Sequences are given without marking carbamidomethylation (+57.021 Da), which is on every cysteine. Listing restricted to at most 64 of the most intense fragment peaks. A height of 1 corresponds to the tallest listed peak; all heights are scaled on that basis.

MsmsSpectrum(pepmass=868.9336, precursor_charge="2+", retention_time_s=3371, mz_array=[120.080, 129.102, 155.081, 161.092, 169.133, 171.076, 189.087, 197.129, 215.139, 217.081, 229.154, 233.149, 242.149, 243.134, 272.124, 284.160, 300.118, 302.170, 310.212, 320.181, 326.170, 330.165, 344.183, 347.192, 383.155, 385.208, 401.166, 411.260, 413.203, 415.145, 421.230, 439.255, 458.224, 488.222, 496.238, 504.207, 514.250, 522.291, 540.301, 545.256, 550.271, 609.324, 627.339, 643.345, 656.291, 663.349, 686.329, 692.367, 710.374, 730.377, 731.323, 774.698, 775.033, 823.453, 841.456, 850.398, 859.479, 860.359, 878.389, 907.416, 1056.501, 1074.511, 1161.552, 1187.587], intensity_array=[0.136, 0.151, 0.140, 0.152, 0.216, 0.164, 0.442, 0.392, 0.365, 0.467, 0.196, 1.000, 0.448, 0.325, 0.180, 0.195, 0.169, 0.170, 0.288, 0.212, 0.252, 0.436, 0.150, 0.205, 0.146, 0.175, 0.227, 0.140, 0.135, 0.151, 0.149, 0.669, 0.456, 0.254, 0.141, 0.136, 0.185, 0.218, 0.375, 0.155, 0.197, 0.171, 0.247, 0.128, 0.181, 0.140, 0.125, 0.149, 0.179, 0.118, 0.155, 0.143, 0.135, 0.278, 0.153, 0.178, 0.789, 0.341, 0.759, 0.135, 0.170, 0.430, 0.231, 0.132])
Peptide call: TDLQSEGFPVIETSTL [99%]
Formula: C76H121N17O29 | Matched intensity: 63% | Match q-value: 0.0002 | Protein match: GTP-binding protein 4 (GTPBP4, Q9BZE4) | Position in protein: 308-323
Fragment matches:
  233.149 y2
  320.181 y3
  421.230 y4
  550.271 y5
  663.349 y6
  859.479 y8
  217.081 b2
  330.165 b3
  458.224 b4
  545.256 b5
  731.323 b7
  878.389 b8
  1074.511 b10
  1187.587 b11
  215.139 y2-H2O
  656.291 b6-H2O
  1056.501 b10-H2O
  189.087 a2
  302.170 a3
  850.398 a8
  169.133 internal-PV-CO
  197.129 internal-PV
  242.149 internal-LQ
  243.134 internal-IE
  310.212 internal-PVI
  326.170 internal-IET-H2O
  344.183 internal-IET
  439.255 internal-PVIE
  540.301 internal-PVIET
  120.080 imm(F)

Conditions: The biological source of the sample is Homo sapiens. The study asks whether arginines in the RG-rich regions of the human RNA-binding protein PRRC2B are methylated. HA-tagged PRRC2B was immunoprecipitated from transfected HEK 293T cells, digested with chymotrypsin and analysed by LC-MS/MS to map methylated arginines. Sample details: strain: HEK 293T; extract: chymotrypsin digest. The proteins were cleaved with chymotrypsin. The instrument in this experiment was Q Exactive; ions were fragmented by HCD.